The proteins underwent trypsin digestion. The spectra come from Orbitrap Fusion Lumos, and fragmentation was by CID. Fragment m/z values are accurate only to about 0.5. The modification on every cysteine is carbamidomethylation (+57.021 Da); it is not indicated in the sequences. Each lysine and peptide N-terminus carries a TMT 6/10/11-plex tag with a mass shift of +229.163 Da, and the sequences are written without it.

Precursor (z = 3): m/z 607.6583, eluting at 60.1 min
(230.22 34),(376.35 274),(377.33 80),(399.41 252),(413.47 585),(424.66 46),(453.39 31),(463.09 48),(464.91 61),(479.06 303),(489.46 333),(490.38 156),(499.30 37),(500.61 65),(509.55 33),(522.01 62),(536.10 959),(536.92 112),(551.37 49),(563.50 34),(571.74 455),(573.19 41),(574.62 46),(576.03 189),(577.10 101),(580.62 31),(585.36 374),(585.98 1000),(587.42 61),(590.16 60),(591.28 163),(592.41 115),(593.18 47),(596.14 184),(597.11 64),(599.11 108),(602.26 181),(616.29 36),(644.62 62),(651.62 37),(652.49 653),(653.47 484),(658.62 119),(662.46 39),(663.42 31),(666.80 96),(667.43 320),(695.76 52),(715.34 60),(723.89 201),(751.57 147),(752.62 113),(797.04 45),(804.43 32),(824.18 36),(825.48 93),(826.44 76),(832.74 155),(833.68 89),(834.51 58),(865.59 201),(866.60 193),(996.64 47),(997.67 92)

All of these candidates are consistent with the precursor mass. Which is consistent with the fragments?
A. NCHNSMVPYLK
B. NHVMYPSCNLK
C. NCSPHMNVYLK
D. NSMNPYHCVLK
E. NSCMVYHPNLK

Answer: C
Tally of matched b and y ions: 9 for A, 4 for B, 14 for C, 6 for D and 7 for E.

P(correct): 0.98
Assignments: 376.35 y1, 377.33 y1 13C, 413.47 b5++, 479.06 b6++, 489.46 y2, 536.10 b7++, 585.36 b8++, 591.28 b3, 652.49 y3, 666.80 b9++, 751.57 y4, 825.48 b5, 865.59 y5, 996.64 y6